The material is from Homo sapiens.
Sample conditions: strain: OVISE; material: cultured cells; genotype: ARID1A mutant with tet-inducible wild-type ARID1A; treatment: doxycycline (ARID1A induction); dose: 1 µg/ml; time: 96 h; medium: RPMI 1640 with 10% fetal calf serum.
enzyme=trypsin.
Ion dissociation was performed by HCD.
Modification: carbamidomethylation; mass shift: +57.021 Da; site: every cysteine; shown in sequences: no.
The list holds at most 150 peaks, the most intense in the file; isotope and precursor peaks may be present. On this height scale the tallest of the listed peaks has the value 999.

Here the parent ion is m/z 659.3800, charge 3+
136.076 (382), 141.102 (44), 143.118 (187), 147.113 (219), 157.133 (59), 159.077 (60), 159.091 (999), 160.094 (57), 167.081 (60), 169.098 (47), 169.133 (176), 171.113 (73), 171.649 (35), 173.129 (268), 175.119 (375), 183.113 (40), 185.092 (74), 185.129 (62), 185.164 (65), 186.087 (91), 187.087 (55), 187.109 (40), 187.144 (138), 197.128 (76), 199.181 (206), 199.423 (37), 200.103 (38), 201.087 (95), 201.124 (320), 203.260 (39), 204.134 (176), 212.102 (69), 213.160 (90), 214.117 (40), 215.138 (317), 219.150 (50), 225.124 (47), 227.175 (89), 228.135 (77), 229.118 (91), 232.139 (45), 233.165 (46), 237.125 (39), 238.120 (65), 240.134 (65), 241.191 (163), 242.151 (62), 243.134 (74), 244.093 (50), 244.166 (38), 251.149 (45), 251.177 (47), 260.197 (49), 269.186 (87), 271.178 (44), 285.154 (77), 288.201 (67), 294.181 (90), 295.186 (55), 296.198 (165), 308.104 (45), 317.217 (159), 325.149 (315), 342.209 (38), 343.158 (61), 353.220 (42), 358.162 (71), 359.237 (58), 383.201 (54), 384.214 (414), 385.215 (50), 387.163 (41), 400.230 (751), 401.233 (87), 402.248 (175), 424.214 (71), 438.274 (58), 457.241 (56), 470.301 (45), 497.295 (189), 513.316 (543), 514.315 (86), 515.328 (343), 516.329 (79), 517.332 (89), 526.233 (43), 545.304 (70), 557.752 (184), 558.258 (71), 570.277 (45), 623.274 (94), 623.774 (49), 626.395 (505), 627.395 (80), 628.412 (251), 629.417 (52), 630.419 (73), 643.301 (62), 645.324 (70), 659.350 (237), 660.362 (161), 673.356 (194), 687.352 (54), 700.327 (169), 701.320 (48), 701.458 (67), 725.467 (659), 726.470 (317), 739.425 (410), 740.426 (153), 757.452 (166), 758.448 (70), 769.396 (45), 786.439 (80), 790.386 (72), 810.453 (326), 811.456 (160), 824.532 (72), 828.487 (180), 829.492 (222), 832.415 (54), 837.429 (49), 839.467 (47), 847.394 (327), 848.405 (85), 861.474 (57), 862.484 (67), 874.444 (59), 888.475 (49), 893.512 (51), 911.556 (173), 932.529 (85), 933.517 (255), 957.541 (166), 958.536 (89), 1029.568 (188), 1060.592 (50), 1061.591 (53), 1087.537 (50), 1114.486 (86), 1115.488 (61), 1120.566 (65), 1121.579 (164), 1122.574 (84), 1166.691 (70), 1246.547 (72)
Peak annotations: 175.119 y1 +R | 232.139 y2 +G | 400.230 y4 +PA | 513.316 y5 +L | 626.395 y6 +L | 725.467 y7 +V | 824.532 y8 +V | 1166.691 y12 | 269.186 b2 +(+42.01)-LL | 384.214 b3 +D | 497.295 b4 +L | 739.425 b6 +EL | 810.453 b7 +A | 383.201 y4-NH3 | 251.177 b2-H2O | 241.191 a2 | 358.162 int. DLE | 385.215 b3 M+1 | 401.233 y4 M+1 | 514.315 y5 M+1 | 627.395 y6 M+1 | 726.470 y7 M+1 | 740.426 b6 M+1 | 811.456 b7 M+1
Putative peptide: (+42.01)-LLDLELAPSASVVLLPAGR (0.90)
Modifications: acetylation on the N-terminus | Chemical formula: C90H154N22O27 | Calculated mass: 1975.1354 Da | Mass error: -8.7 ppm | Intensity explained: 30% | Cleavages seen: 12 of 18 | Precursor neutral mass: 1975.118 Da
Another precursor seems to contribute: AVWAEAGFLAEAELLNLR, 3+, precursor 658.35. Ions: 171.113 b2 | 288.201 y2 | 402.248 y3 | 515.328 y4 | 628.412 y5 | 757.452 y6 | 957.541 y8